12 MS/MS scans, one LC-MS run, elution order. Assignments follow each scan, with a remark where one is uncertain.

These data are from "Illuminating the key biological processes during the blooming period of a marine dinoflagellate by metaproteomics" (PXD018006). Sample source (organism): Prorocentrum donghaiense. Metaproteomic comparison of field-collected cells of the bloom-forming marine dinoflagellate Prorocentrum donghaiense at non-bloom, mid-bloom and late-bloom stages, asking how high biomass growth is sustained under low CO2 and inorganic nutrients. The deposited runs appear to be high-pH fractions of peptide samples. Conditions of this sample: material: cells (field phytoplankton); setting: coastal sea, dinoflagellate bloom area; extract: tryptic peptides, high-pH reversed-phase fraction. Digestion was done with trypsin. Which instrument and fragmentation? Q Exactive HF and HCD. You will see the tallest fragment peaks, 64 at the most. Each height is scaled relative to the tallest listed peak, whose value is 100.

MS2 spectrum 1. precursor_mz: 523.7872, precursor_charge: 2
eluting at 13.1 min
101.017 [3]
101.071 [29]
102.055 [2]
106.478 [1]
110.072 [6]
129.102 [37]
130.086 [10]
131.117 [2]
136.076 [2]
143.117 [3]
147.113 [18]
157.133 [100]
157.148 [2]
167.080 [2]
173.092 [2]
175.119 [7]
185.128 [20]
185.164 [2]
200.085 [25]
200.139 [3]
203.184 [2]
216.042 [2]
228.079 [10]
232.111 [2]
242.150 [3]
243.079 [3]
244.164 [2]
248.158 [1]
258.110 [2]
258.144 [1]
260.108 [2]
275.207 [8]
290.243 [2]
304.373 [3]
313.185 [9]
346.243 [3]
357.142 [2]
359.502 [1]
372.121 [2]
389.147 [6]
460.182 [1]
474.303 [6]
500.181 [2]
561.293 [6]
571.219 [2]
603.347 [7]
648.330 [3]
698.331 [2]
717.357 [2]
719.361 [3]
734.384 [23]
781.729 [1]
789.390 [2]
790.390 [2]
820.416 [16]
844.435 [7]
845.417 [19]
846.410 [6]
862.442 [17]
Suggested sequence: AIQMEQAKK, 99%
Mods: none
Molecular formula: C44H79N13O14S
Calculated mass: 1045.5590 Da
Peak assignments: 101.071 imm Q, 102.055 imm E, 129.102 y1-H2O, 130.086 y1-NH3, 147.113 y1, 157.133 a2, 185.128 b2, 200.139 int AK, 242.150 int IQ, 258.110 int EQ, 275.207 y2, 313.185 b3, 346.243 y3, 389.147 int QME, 460.182 int MEQA, 474.303 y4, 603.347 y5, 717.357 y6-NH3, 734.384 y6, 844.435 y7-H2O, 845.417 y7-NH3, 862.442 y7

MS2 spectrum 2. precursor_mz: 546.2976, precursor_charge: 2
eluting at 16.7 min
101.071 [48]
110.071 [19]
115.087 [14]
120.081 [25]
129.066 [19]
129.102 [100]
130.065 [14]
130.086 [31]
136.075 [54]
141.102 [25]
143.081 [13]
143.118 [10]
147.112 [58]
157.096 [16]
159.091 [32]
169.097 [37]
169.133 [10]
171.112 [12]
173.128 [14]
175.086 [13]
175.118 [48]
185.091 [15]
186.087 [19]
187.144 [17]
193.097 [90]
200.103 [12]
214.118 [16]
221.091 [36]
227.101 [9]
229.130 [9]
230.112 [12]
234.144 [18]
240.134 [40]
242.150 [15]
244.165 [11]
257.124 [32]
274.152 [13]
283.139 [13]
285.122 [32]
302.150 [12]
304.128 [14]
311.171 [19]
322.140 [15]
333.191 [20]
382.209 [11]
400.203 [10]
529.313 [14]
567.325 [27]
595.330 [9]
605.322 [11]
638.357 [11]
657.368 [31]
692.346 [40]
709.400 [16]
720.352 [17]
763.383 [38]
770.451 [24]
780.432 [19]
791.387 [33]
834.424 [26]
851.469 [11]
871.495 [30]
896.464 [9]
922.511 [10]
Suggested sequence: no confident match

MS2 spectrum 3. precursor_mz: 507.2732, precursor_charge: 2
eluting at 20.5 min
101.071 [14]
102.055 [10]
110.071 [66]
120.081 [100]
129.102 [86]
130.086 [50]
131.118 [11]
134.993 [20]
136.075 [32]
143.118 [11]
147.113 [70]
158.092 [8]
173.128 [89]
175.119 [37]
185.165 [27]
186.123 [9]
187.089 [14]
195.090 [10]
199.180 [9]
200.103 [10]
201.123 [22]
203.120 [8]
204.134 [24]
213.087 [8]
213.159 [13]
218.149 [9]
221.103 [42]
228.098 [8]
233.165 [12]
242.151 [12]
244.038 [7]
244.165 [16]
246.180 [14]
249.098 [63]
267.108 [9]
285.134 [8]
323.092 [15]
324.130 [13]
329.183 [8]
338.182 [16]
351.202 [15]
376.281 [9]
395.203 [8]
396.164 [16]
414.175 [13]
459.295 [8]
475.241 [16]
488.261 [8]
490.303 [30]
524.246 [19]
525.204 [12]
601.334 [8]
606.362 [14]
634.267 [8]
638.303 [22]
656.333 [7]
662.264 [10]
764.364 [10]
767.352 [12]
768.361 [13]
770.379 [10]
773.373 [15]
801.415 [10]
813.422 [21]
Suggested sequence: SLGHEPFVK, 98%
Mods: none
Molecular formula: C47H72N12O13
Calculated mass: 1012.5342 Da
From protein: GOST seven transmembrane domain-containing protein (PCOR1329_LOCUS58445, A0ABN9VLV5)
Peak assignments: 102.055 imm E, 110.071 imm H, 120.081 imm F, 129.102 y1-H2O, 130.086 y1-NH3, 147.113 y1, 173.128 a2, 201.123 b2, 246.180 y2, 324.130 int GHE, 395.203 b4, 490.303 y4, 524.246 b5, 601.334 y5-H2O, 768.361 b7, 813.422 y7

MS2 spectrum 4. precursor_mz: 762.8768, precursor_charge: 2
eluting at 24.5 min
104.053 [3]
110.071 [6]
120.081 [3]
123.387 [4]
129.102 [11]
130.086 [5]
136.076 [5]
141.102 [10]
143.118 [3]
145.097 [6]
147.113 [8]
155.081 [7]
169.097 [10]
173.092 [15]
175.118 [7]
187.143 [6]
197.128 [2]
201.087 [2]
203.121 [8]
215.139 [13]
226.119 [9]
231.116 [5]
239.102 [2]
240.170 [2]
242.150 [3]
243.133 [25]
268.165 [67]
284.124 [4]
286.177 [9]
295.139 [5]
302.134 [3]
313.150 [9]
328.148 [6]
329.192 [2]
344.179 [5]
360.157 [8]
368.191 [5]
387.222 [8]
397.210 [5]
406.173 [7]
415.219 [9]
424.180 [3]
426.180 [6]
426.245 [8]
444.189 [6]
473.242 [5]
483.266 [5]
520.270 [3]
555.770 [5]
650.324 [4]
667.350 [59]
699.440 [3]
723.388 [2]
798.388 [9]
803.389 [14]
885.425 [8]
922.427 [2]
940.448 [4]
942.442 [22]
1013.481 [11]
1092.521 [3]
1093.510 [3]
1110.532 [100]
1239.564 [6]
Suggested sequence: ATLEPAGSMPSGPPGR, 99%
Mods: none
Molecular formula: C64H105N19O22S
Calculated mass: 1523.7402 Da
Peak assignments: 104.053 imm M, 141.102 int PA-CO, 145.097 a2, 155.081 b2-H2O, 169.097 int PA, 173.092 b2, 175.118 y1, 187.143 int TL-CO, 197.128 int TL-H2O, 215.139 int TL, 226.119 int PAG, 243.133 int LE, 268.165 b3-H2O, 286.177 b3, 313.150 int PAGS, 329.192 y3, 344.179 int TLE, 387.222 a4, 397.210 b4-H2O, 415.219 b4, 426.245 y4, 444.189 int PAGSM, 483.266 y5, 555.770 y12 2+, 650.324 y7-NH3, 667.350 y7, 798.388 y8, 885.425 y9, 942.442 y10, 1013.481 y11, 1092.521 y12-H2O, 1093.510 y12-NH3, 1110.532 y12, 1239.564 y13

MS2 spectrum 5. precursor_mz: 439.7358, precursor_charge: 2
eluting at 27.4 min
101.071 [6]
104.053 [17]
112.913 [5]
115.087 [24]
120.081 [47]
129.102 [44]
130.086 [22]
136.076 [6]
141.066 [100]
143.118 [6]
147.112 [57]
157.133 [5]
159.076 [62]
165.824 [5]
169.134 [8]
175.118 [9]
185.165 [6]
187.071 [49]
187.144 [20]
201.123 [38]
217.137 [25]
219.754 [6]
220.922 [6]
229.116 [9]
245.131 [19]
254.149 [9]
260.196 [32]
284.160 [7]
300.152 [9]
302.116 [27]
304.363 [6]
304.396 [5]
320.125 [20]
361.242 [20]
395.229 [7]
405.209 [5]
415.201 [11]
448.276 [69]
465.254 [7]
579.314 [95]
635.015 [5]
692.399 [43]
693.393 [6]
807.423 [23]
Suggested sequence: ADIMSTLK, 99%
Mods: none
Molecular formula: C37H67N9O13S
Calculated mass: 877.4579 Da
From protein: Uncharacterized protein (PCOR1329_LOCUS6440, A0ABN9PYR0)
Peak assignments: 104.053 imm M, 129.102 y1-H2O, 130.086 y1-NH3, 147.112 y1, 159.076 a2, 187.071 b2, 201.123 int DI-CO, 217.137 int IM-CO, 229.116 int DI, 245.131 int IM, 260.196 y2, 300.152 b3, 302.116 int MST-H2O, 320.125 int MST, 361.242 y3, 448.276 y4, 579.314 y5, 692.399 y6, 807.423 y7

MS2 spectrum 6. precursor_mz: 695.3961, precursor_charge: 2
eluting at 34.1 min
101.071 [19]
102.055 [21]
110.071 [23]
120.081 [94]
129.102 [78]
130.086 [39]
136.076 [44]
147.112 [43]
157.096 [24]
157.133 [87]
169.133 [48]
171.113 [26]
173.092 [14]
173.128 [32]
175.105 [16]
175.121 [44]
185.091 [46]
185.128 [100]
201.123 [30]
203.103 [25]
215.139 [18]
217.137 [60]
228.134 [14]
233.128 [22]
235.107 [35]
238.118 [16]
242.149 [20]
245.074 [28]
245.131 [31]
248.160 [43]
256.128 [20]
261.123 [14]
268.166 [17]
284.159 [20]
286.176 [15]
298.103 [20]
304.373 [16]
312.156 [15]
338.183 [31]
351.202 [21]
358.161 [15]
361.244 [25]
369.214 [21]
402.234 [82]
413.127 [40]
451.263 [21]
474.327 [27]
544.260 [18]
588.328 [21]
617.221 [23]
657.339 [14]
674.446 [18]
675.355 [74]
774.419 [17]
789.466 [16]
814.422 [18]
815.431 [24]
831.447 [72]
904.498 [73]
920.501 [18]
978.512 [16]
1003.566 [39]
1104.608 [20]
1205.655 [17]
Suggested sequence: LATTVDDTVLLTK, 99%
Mods: none
Molecular formula: C61H108N14O22
Calculated mass: 1388.7763 Da
From protein: CPL domain-containing protein (PCOR1329_LOCUS52890, A0ABN9V074)
Peak assignments: 129.102 y1-H2O, 130.086 y1-NH3, 147.112 y1, 157.133 a2, 185.128 b2, 248.160 y2, 268.166 b3-H2O, 286.176 b3, 361.244 y3, 369.214 b4-H2O, 474.327 y4, 674.446 y6, 789.466 y7, 904.498 y8, 1003.566 y9, 1104.608 y10, 1205.655 y11

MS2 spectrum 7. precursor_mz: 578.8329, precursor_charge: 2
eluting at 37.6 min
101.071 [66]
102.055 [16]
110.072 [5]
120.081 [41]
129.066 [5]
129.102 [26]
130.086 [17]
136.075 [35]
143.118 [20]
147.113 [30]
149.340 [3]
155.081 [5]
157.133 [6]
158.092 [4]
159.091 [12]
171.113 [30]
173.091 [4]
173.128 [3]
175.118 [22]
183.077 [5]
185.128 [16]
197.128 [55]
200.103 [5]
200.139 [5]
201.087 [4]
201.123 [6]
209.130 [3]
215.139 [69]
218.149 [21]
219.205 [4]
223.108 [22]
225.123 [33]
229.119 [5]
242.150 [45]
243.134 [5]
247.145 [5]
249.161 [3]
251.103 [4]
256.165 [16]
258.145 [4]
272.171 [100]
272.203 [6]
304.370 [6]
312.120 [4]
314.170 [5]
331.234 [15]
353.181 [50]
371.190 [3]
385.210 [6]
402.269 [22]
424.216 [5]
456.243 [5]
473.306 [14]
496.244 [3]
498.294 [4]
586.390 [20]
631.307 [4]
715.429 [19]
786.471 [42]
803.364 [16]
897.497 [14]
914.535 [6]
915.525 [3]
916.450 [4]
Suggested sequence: ELQAELAALAK, 99%
Mods: none
Molecular formula: C51H89N13O17
Calculated mass: 1155.6499 Da
From protein: Uncharacterized protein (PCOR1329_LOCUS43782, A0ABN9U0F0)
Peak assignments: 101.071 imm Q, 102.055 a1, 129.102 y1-H2O, 130.086 y1-NH3, 147.113 y1, 200.139 y2-H2O, 201.123 y2-NH3, 215.139 a2, 218.149 y2, 225.123 b2-H2O, 243.134 b2, 256.165 int LAA, 314.170 int AEL, 331.234 y3, 353.181 b3-H2O, 371.190 b3, 385.210 int AELA, 402.269 y4, 424.216 b4-H2O, 473.306 y5, 586.390 y6, 715.429 y7, 786.471 y8, 897.497 y9-NH3, 914.535 y9

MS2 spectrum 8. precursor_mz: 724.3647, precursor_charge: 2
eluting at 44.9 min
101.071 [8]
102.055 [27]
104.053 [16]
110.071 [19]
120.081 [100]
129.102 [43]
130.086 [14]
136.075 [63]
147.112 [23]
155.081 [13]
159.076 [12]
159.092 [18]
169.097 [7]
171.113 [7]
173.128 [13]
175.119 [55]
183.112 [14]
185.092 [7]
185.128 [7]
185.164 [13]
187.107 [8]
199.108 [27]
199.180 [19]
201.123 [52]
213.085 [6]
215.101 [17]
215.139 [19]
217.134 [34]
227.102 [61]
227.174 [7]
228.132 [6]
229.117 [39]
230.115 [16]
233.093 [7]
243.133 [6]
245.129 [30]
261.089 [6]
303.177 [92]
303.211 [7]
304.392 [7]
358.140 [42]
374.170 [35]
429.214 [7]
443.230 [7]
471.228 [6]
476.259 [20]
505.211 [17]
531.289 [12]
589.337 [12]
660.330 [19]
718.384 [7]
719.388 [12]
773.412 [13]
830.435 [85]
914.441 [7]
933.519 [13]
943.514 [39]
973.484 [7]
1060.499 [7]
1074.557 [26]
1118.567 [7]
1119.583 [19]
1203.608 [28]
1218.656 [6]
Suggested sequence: FPEMIGIELDQR, 99%
Mods: none
Molecular formula: C64H102N16O20S
Calculated mass: 1446.7177 Da
From protein: rRNA adenine N(6)-methyltransferase (PCOR1329_LOCUS40594, A0ABN9TP21)
Peak assignments: 101.071 imm Q, 102.055 imm E, 104.053 imm M, 120.081 imm F, 171.113 int IG, 175.119 y1, 199.108 int PE-CO, 201.123 int LD-CO, 215.139 int IE-CO, 217.134 a2, 227.102 int PE, 229.117 int LD, 233.093 int EM-CO, 243.133 int IE, 245.129 b2, 261.089 int EM, 303.177 y2, 358.140 int PEM, 374.170 b3, 471.228 int PEMI, 505.211 b4, 531.289 y4, 660.330 y5, 773.412 y6, 830.435 y7, 943.514 y8, 1074.557 y9, 1203.608 y10

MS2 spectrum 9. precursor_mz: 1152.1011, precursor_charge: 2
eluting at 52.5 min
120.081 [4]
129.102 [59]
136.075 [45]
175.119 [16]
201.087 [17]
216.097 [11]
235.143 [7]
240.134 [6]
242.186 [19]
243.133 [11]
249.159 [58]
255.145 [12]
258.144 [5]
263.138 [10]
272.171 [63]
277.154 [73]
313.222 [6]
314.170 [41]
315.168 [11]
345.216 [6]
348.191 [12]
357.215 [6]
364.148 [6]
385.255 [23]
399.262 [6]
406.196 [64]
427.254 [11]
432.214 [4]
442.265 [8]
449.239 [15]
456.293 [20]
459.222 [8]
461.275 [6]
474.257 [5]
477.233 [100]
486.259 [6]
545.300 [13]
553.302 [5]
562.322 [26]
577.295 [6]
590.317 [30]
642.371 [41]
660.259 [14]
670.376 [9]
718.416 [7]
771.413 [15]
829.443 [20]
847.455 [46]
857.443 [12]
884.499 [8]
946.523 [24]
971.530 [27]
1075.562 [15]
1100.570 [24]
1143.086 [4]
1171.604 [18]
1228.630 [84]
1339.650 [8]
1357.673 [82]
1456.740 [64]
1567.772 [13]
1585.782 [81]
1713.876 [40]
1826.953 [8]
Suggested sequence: YLEAVKEVADAETLEWALPR, 99%
Mods: none
Molecular formula: C105H163N25O33
Calculated mass: 2302.1845 Da
From protein: Uncharacterized protein (PCOR1329_LOCUS74587, A0ABN9X931)
Peak assignments: 136.075 imm Y, 175.119 y1, 249.159 a2, 255.145 y2-NH3, 272.171 y2, 277.154 b2, 314.170 int LEA, 357.215 int VKE, 385.255 y3, 406.196 b3, 449.239 a4, 456.293 y4, 459.222 b4-H2O, 477.233 b4, 642.371 y5, 771.413 y6, 884.499 y7, 1100.570 b10-H2O, 1143.086 parent-H2O 2+, 1171.604 b11-H2O, 1826.953 y16

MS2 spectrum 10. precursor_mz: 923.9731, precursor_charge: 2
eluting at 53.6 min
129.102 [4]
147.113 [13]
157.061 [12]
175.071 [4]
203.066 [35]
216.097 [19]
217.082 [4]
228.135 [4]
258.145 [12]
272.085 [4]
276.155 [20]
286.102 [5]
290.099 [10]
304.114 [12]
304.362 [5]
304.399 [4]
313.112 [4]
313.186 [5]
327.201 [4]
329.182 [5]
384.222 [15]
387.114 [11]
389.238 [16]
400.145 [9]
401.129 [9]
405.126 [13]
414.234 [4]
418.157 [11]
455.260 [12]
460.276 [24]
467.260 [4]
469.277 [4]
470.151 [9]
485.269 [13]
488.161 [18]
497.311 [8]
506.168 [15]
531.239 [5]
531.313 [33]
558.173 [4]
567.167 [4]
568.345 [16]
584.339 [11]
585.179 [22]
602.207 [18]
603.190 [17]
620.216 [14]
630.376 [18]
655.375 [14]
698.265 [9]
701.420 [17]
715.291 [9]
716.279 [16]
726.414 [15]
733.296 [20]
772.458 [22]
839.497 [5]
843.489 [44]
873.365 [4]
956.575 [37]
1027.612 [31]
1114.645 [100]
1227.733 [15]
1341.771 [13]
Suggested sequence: SDSDTNISAIAAAVAAIEK, 99%
Mods: none
Molecular formula: C77H131N21O31
Calculated mass: 1845.9320 Da
From protein: Uncharacterized protein (PCOR1329_LOCUS36283, A0ABN9T7B2)
Peak assignments: 129.102 y1-H2O, 147.113 y1, 175.071 a2, 203.066 b2, 216.097 int TN, 217.082 int DT, 228.135 int NI, 258.145 y2-H2O, 272.085 b3-H2O, 276.155 y2, 286.102 int SDT-H2O, 290.099 b3, 304.114 int SDT, 313.186 int AAAV, 327.201 int AIAA, 329.182 int TNI, 387.114 b4-H2O, 389.238 y3, 405.126 b4, 418.157 int SDTN, 460.276 y4, 488.161 b5-H2O, 506.168 b5, 531.313 y5, 602.207 b6-H2O, 603.190 b6-NH3, 620.216 b6, 630.376 y6, 701.420 y7, 715.291 b7-H2O, 716.279 b7-NH3, 733.296 b7, 772.458 y8, 843.489 y9, 873.365 b9-H2O, 956.575 y10, 1027.612 y11, 1114.645 y12, 1227.733 y13, 1341.771 y14

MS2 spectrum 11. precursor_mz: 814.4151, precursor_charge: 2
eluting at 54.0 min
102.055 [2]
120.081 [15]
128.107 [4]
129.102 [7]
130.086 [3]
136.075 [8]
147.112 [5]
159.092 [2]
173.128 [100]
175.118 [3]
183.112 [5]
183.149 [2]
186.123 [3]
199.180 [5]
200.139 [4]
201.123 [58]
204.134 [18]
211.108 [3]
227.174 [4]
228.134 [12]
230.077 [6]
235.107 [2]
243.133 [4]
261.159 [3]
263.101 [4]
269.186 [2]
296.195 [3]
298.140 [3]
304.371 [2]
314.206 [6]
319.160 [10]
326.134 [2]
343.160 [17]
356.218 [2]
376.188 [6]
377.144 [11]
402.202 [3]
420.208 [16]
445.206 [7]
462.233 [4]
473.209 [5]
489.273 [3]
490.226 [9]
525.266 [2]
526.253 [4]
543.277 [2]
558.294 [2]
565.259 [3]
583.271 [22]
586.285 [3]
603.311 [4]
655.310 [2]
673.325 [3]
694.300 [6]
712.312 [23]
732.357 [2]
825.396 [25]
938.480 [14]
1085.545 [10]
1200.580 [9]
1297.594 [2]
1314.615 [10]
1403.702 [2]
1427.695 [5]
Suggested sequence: SILNDFLIEYTDGK, 99%
Mods: none
Molecular formula: C74H114N16O25
Calculated mass: 1626.8141 Da
From protein: Dynamin stalk domain-containing protein (PCOR1329_LOCUS18075, A0ABN9R7S4)
Peak assignments: 102.055 imm E, 120.081 imm F, 129.102 y1-H2O, 130.086 y1-NH3, 136.075 imm Y, 147.112 y1, 173.128 a2, 183.112 b2-H2O, 186.123 y2-H2O, 199.180 int IL-CO, 200.139 int LN-CO, 201.123 b2, 204.134 y2, 227.174 int IL, 228.134 int LN, 230.077 int ND, 235.107 int DF-CO, 243.133 int IE, 261.159 int FL, 263.101 int DF, 296.195 b3-H2O, 314.206 b3, 319.160 y3, 343.160 int LND, 356.218 int LIE, 376.188 int DFL, 377.144 int NDF, 402.202 y4-H2O, 420.208 y4, 489.273 int DFLI, 490.226 int LNDF, 525.266 b5-H2O, 526.253 b5-NH3, 543.277 b5, 565.259 y5-H2O, 583.271 y5, 694.300 y6-H2O, 712.312 y6, 825.396 y7, 938.480 y8, 1085.545 y9, 1200.580 y10, 1297.594 y11-NH3, 1314.615 y11, 1427.695 y12

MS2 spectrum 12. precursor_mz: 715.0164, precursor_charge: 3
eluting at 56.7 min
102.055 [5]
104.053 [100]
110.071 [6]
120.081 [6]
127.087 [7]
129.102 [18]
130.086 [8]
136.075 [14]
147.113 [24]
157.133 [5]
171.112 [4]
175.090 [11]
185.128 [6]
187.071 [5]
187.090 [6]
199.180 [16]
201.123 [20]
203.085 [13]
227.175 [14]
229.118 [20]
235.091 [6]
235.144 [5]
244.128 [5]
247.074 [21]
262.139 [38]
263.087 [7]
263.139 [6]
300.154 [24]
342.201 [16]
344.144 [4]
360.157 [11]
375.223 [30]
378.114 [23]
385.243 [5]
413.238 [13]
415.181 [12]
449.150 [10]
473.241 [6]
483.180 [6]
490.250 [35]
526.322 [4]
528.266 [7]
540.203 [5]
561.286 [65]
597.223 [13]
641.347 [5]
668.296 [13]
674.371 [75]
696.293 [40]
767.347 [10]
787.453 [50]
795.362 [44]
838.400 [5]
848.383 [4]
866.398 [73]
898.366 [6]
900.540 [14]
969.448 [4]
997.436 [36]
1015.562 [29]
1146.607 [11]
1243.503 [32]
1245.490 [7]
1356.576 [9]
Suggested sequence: SEEHGGVVAMMDLLIADLDK, 99%
Mods: none
Molecular formula: C91H151N23O32S2
Calculated mass: 2142.0337 Da
Peak assignments: 102.055 imm E, 104.053 imm M, 110.071 imm H, 129.102 y1-H2O, 130.086 y1-NH3, 147.113 y1, 157.133 int IA-CO, 171.112 int VA, 175.090 int AM-CO, 185.128 int IA, 187.071 int AD, 199.180 int LL-CO, 201.123 int DL-CO, 203.085 int AM, 227.175 int LL, 229.118 int DL, 235.091 int MM-CO, 244.128 y2-H2O, 247.074 int MD, 262.139 y2, 263.087 int MM, 300.154 int IAD, 342.201 int DLL, 344.144 int DLD, 360.157 int MDL, 375.223 y3, 378.114 int MMD, 413.238 int LIAD, 415.181 int ADLD, 449.150 int AMMD, 473.241 int MDLL, 483.180 b4, 490.250 y4, 540.203 b5, 561.286 y5, 597.223 b6, 668.296 a7, 674.371 y6, 696.293 b7, 787.453 y7, 795.362 b8, 838.400 a9, 848.383 b9-H2O, 866.398 b9, 900.540 y8, 969.448 a10, 997.436 b10, 1015.562 y9, 1146.607 y10, 1243.503 b12